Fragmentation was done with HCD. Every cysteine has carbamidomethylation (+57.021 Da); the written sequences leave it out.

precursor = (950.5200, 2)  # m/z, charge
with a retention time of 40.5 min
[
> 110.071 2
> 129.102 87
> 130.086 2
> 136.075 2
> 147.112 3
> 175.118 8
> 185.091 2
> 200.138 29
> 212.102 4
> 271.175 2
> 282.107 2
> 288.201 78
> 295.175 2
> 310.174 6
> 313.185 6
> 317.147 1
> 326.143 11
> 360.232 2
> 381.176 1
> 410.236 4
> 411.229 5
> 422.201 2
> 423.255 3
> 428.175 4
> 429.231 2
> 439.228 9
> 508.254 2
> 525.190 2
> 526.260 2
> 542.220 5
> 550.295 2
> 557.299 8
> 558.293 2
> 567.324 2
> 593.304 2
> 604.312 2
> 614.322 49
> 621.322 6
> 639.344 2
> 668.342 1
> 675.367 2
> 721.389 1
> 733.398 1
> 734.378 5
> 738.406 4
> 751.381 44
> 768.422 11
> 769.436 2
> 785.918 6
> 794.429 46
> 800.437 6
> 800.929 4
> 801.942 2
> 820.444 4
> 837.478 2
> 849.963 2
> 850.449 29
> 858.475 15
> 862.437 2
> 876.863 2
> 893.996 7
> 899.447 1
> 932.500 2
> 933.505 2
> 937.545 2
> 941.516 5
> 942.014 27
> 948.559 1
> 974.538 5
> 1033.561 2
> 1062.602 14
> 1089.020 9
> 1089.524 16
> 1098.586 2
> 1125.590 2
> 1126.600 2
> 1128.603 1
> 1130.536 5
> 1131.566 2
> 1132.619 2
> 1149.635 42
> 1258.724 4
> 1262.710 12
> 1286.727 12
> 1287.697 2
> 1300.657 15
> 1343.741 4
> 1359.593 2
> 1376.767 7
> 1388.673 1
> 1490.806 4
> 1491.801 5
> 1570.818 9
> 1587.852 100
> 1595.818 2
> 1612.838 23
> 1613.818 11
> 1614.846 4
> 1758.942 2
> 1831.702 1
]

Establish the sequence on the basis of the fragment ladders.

The uncharged mass of the precursor at m/z 950.5200 (2+) is 1899.025 Da.

Here is the y series, read from the C-terminus and starting from water plus a proton (19.018):
y1 175.118: +156.100 = R
y2 288.201: +113.083 = L/I
y? 557.299: +269.098 = residues left unassigned
y? 614.322: +57.023 = G
y? 751.381: +137.059 = H
y? 850.449: +99.068 = V
y? 1062.602: +212.153 = a gap (could be L/I + V, in either order)
y? 1149.635: +87.033 = S
y? 1262.710: +113.075 = L/I
y? 1376.767: +114.057 = N
y? 1490.806: +114.039 = N
y? 1587.852: +97.046 = P
Delta (MH+ - last y): 312.18 = residues left unassigned

From a start of one proton (1.007), the b ions read from the N-terminal end:
b2 185.091: +184.084 = a gap (could be P + S, in either order)
b3 313.185: +128.094 = K
b4 410.236: +97.051 = P
b? 1286.727: +876.491 = residues left unassigned
b? 1343.741: +57.014 = G
b? 1612.838: +269.097 = residues left unassigned
From the final b ion to the full peptide (MH+, water subtracted): 269.18 = a gap (could be L/I + R, in either order)

Sequence with mass gaps: [184.084 Da]KPNNLS[212.153 Da]VHG[269.097 Da]LR. L is written for L/I.

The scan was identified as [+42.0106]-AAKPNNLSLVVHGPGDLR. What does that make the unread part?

184.084: [+42.0106]-AA, 184.085 by calculation
212.153: LV, 212.152 by calculation
269.097: PGD, 269.101 by calculation
Total: 1899.033 Da calculated, 1899.025 Da from the precursor.

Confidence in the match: 0.99
Peak assignments: 175.118 y1, 288.201 y2, 557.299 y5, 614.322 y6, 751.381 y7, 850.449 y8, 1062.602 y10, 1149.635 y11, 1262.710 y12, 1376.767 y13, 1490.806 y14, 1587.852 y15, 794.429 y15²⁺, 858.475 y16²⁺, 893.996 y17²⁺, 185.091 b2, 313.185 b3, 410.236 b4, 1286.727 b12, 1343.741 b13, 1612.838 b16, 271.175 y2-NH3, 1570.818 y15-NH3, 785.918 y15-NH3²⁺, 849.963 y16-NH3²⁺, 295.175 b3-H2O, 733.398 b7-H2O, 734.378 b7-NH3, 933.505 b9-H2O, 1033.561 b10-NH3, 1595.818 b16-NH3, 1258.724 a12, 941.516 prec-H2O²⁺, 942.014 prec-NH3²⁺, 200.138 int(AK), 212.102 int(PN), 326.143 int(PNN), 439.228 int(PNNL), 526.260 int(PNNLS), 639.344 int(PNNLSL), 110.071 immonium H, 1491.801 y14 13C